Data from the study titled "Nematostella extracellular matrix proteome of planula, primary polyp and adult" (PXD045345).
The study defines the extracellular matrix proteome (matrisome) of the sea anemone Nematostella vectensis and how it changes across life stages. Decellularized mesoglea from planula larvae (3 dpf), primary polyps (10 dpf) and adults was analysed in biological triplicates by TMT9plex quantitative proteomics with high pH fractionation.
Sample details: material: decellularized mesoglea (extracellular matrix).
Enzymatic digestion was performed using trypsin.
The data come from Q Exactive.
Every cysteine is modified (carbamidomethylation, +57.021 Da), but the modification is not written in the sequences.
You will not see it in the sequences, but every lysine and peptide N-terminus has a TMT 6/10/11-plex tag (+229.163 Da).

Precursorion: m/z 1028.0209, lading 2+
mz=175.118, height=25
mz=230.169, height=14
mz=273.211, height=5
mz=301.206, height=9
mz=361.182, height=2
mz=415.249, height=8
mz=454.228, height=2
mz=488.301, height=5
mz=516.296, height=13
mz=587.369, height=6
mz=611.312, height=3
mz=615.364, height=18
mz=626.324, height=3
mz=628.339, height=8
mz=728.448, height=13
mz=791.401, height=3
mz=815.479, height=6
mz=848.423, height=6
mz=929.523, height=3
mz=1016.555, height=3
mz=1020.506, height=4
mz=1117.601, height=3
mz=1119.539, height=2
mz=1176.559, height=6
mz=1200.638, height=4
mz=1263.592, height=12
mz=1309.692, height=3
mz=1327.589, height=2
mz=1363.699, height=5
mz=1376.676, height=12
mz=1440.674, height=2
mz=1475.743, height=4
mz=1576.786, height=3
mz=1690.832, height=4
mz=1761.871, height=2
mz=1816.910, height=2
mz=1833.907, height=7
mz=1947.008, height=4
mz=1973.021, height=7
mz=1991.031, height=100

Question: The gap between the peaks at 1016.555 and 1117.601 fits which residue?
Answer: Measured gap 101.046 versus residue mass 101.048: a match to threonine (T).

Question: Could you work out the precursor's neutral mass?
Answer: By the relation M = (m/z − 1.00728) × 2, M is 2054.027 Da.

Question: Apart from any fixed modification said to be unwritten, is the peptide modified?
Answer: Yes. Mods: oxidation on M11.

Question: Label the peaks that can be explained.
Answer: y1 (175.118); y3 (361.182); y6 (628.339); y7 (791.401); y13 (1327.589); y14 (1440.674); b1 (301.206); b2 (415.249); b3 (516.296); b4 (615.364); b5 (728.448); b6 (815.479); b8 (929.523); b9 (1016.555); b10 (1117.601); y6-17 (611.312); y11-64 (1119.539); y12-64 (1176.559); y13-64 (1263.592); y14-64 (1376.676); y15-64 (1475.743); y16-64 (1576.786); y17-64 (1690.832); b11-64 (1200.638); b12-64 (1363.699); b17-64 (1816.910); a1 (273.211); a3 (488.301); a4 (587.369); internal PGIAD (454.228); tag ion (230.169)

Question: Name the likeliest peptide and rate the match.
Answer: ANTVLSGGSTM[+15.9949]YPGIADR
Probability correct: 0.99

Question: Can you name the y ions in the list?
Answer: y1, y3, y6, y7, y13 and y14.